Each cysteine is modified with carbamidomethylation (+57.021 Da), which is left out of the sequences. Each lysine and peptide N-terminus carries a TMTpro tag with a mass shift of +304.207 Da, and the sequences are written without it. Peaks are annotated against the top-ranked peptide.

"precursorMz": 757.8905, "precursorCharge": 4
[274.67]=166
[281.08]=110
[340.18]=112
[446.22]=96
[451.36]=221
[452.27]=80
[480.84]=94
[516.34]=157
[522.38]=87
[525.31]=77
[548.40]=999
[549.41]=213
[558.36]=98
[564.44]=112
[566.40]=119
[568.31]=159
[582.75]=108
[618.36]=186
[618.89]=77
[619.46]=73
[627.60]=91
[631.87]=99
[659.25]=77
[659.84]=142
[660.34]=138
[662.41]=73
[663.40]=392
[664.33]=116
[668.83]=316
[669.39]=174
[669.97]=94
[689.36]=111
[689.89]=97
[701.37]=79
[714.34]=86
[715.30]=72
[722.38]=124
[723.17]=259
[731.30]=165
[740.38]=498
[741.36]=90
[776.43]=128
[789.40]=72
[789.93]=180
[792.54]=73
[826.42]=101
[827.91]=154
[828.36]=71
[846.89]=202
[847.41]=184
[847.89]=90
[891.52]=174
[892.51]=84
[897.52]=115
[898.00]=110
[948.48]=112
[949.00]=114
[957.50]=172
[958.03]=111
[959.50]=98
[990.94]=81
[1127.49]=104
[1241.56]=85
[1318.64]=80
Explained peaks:
y1: 451.36
y2: 548.40
y4: 776.43
y7^2: 558.36
y8^2: 631.87
y9^2: 689.36
y11^2: 846.89
y12^2: 897.52
b2: 566.40
b4: 792.54
b5: 891.52
b7^2: 525.31
b10^2: 668.83
b12^2: 826.42
b14^2: 957.50
b10-H2O: 1318.64
b10-H2O^2: 659.84
b14-H2O^2: 948.48
y3 or b3: 663.40
y2+i: 549.41
b5+i: 892.51
Hits:
#1 FNPEVSADATWEDFPLEIDPK, 0.99
Modifications: only the fixed ones | Calculated mass: 3027.5363 Da | Precursor error: -1.1 ppm | Share of listed intensity explained: 43% | Backbone bonds with an ion: 12 of 20 | Source protein: Fumarate reductase iron-sulfur subunit (KY5_4958c, A0A291QEN2) | Position in protein: 32-52 | Organism: Streptomyces formicae | Precursor neutral mass: 3027.533 Da | Stretches of unproven order: F1-N2, P3-E4, S6-A7, D8-A9, W11-E12, P15-E17, I18-D19

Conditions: Sample: Streptomyces formicae. Sample details: material: whole-cell biomass; medium: SFM agar; time: 5 days growth. Proteins were proteolysed with trypsin. Mass spectrometer: Orbitrap Eclipse. Fragmentation method: CID. Fragment tolerance: 0.5 m/z.